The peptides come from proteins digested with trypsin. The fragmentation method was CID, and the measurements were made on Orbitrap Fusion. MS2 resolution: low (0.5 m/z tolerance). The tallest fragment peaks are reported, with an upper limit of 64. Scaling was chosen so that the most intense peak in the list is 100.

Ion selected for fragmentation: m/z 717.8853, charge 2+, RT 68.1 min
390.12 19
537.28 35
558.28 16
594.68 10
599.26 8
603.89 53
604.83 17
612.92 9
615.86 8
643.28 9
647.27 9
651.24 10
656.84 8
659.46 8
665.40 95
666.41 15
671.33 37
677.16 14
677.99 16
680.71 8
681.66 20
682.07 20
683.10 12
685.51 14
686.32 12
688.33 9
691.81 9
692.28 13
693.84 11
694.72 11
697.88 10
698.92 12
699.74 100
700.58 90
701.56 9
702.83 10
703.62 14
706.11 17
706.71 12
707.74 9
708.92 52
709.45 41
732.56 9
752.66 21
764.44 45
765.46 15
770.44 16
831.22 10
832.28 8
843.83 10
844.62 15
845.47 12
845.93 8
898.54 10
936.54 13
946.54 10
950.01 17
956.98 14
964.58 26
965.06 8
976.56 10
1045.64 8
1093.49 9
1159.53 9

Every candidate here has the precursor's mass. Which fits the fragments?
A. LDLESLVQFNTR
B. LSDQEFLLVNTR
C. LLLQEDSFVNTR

Selected: A, LDLESLVQFNTR.

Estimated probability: 99%
Peaks accounted for: y3+ 390.12, y4+ 537.28, b5+ 558.28, y10++ 603.89, y5+ 665.40, y5+ iso1 666.41, b6+ 671.33, precursor-H2O++ 708.92, y6+ 764.44, y6+ iso1 765.46, b7+ 770.44, b8+ 898.54, y8-H2O+ 946.54, y8+ 964.58, b9+ 1045.64, y9+ 1093.49, b10+ 1159.53